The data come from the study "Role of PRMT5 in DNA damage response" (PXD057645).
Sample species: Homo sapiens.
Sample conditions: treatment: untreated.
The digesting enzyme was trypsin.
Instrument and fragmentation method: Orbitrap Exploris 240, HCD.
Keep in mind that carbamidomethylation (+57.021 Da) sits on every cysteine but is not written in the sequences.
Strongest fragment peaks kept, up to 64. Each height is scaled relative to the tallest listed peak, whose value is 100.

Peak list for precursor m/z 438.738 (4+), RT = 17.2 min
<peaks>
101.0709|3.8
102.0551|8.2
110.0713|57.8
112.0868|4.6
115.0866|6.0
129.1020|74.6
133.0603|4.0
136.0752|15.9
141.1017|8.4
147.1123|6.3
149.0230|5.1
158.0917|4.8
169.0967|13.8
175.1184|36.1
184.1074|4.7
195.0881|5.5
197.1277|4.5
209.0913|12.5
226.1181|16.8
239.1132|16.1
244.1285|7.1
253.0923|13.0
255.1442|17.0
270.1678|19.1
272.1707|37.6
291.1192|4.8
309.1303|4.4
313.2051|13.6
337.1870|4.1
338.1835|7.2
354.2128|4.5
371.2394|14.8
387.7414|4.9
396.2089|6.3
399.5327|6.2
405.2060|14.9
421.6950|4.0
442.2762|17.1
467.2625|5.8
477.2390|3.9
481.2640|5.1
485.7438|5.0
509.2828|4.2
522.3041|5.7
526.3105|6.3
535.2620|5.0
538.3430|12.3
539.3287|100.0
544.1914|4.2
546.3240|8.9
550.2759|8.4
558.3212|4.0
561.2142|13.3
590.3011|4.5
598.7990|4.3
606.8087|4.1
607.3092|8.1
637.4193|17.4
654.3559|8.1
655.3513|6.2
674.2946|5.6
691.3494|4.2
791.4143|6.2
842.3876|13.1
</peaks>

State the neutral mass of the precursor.
Result 1750.923 Da; calc: (m/z − 1.00728) × 4.

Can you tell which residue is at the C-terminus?
That is arginine (R).

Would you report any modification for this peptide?
No modification to report.

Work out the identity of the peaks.
539.3287 [y5]; 110.0713 [immonium H]; 272.1707 [y2]; 175.1184 [y1]; 270.1678 [y5 2+]; 442.2762 [y4]; 255.1442 [y2-NH3]; 226.1181 [b2-H2O]; 405.2060 [b11 3+]; 371.2394 [y3]; 169.0967 [internal-PA]; 253.0923 [internal-HD]; 550.2759 [y10 2+]; 141.1017 [internal-PA-CO]; 607.3092 [b11 2+]; 654.3559 [y6]; 244.1285 [b2]; 396.2089 [y7 2+]; 791.4143 [y7]; 522.3041 [b5-H2O]; 481.2640 [b9 2+]; 158.0917 [y1-NH3]; 112.0868 [immonium R-NH3]; 590.3011 [internal-PALGNH]; 197.1277 [internal-VP]; 354.2128 [b3-H2O]; 309.1303 [internal-GNH]; 691.3494 [b13 2+]; 606.8087 [y11 2+]

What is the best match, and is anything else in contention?
DKKPALGNHHDPAVPR
Match probability: 0.98
Close rivals: none found

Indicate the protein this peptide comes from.
Amyloid beta A4 precursor protein-binding family B member 1-interacting protein (APBB1IP, Q7Z5R6), residues 492 to 507.

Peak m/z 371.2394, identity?
m/z 371.2394: y3, the last 3 residues (VPR), charge 1+.

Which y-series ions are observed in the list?
y1, y2, y3, y4, y5, y6, y7, y10 and y11.

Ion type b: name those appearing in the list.
b2, b9, b11 and b13.